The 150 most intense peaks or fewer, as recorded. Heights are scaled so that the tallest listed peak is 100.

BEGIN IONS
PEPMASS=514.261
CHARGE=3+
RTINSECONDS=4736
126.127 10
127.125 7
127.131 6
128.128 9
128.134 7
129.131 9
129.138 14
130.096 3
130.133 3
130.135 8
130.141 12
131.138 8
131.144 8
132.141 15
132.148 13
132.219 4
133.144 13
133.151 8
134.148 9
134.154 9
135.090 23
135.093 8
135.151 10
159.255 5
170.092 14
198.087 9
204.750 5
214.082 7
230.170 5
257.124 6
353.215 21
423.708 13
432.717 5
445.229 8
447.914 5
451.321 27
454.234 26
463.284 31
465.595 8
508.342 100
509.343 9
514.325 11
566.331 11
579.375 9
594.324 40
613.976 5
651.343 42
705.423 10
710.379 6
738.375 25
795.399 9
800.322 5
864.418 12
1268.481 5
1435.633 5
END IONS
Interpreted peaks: y1 451.321; y2 508.342; y3 579.375; b2 463.284; b3 594.324; b4 651.343; b5 738.375; b6 795.399; y5-H3PO4 705.423; y5-H3PO4 2+ 353.215; b7-H3PO4 864.418; a3 566.331; a5 710.379; reporter 126.127; reporter 127.125; reporter 127.131; reporter 128.128; reporter 128.134; reporter 129.131; reporter 129.138; reporter 130.133; reporter 130.135; reporter 130.141; reporter 131.138; reporter 131.144; reporter 132.141; reporter 132.148; reporter 133.144; reporter 133.151; reporter 134.148; reporter 134.154; reporter 135.151; y2 iso1 509.343
Best hit: (+304.21)-TGMGSGS(+79.97)AGK(+304.21)
Confidence: firm
Calculated mass: 1539.7613 Da
Explained intensity: 74%
Source protein: C2 domain-containing protein 5 (C2CD5, Q86YS7)
Taxon: Homo sapiens
Stretches of unproven order: T1-G2

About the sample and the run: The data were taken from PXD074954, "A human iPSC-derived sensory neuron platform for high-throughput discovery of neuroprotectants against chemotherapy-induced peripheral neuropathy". The sample was obtained from Homo sapiens. The study builds a human iPSC-derived sensory neuron model of paclitaxel-induced axon degeneration and screens kinase inhibitors for neuroprotection, identifying STE20 kinases (MAP4K4, MINK1, TNIK) as targets. This dataset holds the 24 high-pH reversed-phase fractions of one TMTpro 18plex phosphoproteome multiplex, in which the compared conditions are mixed within each run. Sample conditions: run type: fraction series; extract: Fe-NTA phosphopeptide enrichment; fraction: 1. The proteins were cleaved with trypsin. Tandem mass spectra were obtained on Orbitrap Ascend by means of HCD fragmentation.